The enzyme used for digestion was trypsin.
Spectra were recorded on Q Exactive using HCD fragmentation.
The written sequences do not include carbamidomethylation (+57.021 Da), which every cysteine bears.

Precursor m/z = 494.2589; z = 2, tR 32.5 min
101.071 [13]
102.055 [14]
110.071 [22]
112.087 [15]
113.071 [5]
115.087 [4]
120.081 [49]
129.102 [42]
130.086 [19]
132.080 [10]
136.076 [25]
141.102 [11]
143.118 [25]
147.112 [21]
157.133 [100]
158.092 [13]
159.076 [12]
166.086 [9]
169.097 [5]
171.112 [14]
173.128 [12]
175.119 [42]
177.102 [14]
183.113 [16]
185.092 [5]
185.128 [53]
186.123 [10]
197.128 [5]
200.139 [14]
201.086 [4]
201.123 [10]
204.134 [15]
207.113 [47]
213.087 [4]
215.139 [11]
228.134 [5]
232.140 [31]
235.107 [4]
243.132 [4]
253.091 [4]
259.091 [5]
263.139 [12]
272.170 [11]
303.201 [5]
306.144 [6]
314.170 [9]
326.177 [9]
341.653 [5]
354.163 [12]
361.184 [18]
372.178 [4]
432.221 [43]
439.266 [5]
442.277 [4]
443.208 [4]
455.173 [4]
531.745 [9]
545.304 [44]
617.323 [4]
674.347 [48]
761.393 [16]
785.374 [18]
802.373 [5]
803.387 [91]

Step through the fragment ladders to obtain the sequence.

Converting the precursor at m/z 494.2589 (2+) to neutral mass gives 986.503 Da.

Starting from water plus a proton (19.018), the y series reads from the C-terminus:
y1 175.119: +156.101 = R
y2 232.140: +57.021 = G
y3 361.184: +129.044 = E
y4 432.221: +71.037 = A
y5 545.304: +113.083 = L/I
y6 674.347: +129.043 = E
y7 803.387: +129.040 = E
MH+ minus the last y ion: 184.12 = a gap that may be A + L/I (this step gives no order)

The b series is read from the N-terminus and starts from a proton (1.007):
b2 185.128: +184.121 = a gap that may be A + L/I (this step gives no order)
b3 314.170: +129.042 = E
b4 443.208: +129.038 = E

Result: <gap 184.121>EELAEGR, incomplete where a mass is shown. Leu and Ile weigh the same, so both are written L.

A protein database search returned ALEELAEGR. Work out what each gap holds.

The gap of 184.121 is AL, calculated 184.121.
The whole peptide comes to 986.503 Da, against 986.503 measured.

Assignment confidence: 99%
Explained peaks:
102.055 → immonium E
112.087 → immonium R-NH3
157.133 → a2
158.092 → y1-NH3
175.119 → y1
185.128 → b2
201.086 → int(AE)
215.139 → int(LE-CO)
232.140 → y2
243.132 → int(LE)
259.091 → int(EE)
314.170 → b3
354.163 → int(LEE-H2O)
361.184 → y3
372.178 → int(LEE)
432.221 → y4
443.208 → b4
545.304 → y5
674.347 → y6
785.374 → y7-H2O
803.387 → y7